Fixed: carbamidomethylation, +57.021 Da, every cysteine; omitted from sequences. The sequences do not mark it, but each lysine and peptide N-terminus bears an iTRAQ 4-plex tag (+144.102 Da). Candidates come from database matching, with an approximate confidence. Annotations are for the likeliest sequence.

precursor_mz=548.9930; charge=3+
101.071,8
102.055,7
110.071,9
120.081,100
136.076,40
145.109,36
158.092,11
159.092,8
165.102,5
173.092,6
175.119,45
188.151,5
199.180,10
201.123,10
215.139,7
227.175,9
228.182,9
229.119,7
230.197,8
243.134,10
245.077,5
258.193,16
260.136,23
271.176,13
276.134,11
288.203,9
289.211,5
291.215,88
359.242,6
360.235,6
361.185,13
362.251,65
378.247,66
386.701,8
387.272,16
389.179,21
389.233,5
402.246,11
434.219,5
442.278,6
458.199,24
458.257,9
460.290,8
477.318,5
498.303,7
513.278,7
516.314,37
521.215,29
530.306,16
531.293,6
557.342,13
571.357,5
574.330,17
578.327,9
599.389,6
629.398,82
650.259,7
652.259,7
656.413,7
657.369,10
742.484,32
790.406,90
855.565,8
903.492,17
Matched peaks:
  175.119 y1
  288.203 y2
  387.272 y3
  516.314 y4
  629.398 y5
  742.484 y6
  855.565 y7
  258.193 b1
  359.242 b2
  460.290 b3
  574.330 b4
  790.406 b6
  903.492 b7
  158.092 y1-NH3
  271.176 y2-NH3
  498.303 y4-H2O
  442.278 b3-H2O
  657.369 b5-H2O
  230.197 a1
  102.055 imm E
  145.109 intact tag
Ranking:
#1 LTTNTDLILEVLR	99%
Calculated mass: 1643.9580 Da
Precursor mass error: -0.5 ppm
Matched intensity: 40%
Cleavages seen: 11 of 12
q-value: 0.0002
From protein: La-related protein 4 (Larp4, Q8BWW4)
Location: 162-174
Organism: Mus musculus
Order not shown by the fragments: T5-D6

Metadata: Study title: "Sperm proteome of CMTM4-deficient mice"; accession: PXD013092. The biological source of the sample is Mus musculus. Experimental condition: material: sperm; itraq mix: Cmtm4 knockout and wild type. Protease used: trypsin. Source instrument: Q Exactive.